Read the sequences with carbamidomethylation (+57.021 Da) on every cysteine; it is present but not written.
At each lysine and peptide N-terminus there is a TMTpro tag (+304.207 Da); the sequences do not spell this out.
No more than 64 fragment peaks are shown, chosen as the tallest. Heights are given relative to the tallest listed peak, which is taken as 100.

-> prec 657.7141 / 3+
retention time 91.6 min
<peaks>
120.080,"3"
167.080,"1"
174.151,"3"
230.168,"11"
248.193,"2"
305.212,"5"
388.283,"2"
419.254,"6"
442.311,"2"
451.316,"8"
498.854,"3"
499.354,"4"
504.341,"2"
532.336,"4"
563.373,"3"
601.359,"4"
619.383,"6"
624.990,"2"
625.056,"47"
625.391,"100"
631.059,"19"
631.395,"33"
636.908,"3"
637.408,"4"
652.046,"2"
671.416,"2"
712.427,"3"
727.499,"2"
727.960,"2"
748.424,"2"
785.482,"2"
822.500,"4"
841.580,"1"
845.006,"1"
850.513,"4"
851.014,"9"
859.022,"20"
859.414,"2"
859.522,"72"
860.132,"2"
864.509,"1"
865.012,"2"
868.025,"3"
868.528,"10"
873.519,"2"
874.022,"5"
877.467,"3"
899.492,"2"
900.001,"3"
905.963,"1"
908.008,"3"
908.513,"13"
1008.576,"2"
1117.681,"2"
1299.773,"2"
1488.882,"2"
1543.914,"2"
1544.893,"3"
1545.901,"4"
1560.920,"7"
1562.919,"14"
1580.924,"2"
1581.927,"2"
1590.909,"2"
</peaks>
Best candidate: NLS(+79.97)FEIKK - 0.99
Calculated monoisotopic mass: 1970.1424 Da
Matched intensity: 41%
Bond coverage: 7 of 7
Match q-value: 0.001
Observed mass: 1970.120 Da
Residues the ladder does not order: none
Fragment ions: 451.316 [y1], 442.311 [y2 2+], 498.854 [y3 2+], 563.373 [y4 2+], 636.908 [y5 2+], 419.254 [b1], 532.336 [b2], 671.416 [y6-H3PO4 2+], 727.960 [y7-H3PO4 2+], 601.359 [b3-H3PO4], 748.424 [b4-H3PO4], 877.467 [b5-H3PO4], 504.341 [a2], 625.056 [precursor-H3PO4 3+], 652.046 [precursor-NH3 3+], 120.080 [immonium F], 305.212 [whole tag], 625.391 [precursor-H3PO4 3+ M+1], 637.408 [y5 2+ M+1]

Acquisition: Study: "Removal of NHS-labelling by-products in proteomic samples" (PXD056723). The study's record names Homo sapiens and Bos taurus. Sample details: strain: Expi293; material: cell line tryptic peptides; treatment: pooled quench conditions; extract: phosphopeptide enriched (Zr IMAC); pooled channels: Tris, hydroxylamine, methylamine quench. The proteins underwent trypsin digestion. Precursors were fragmented using HCD; instrument: Orbitrap Ascend.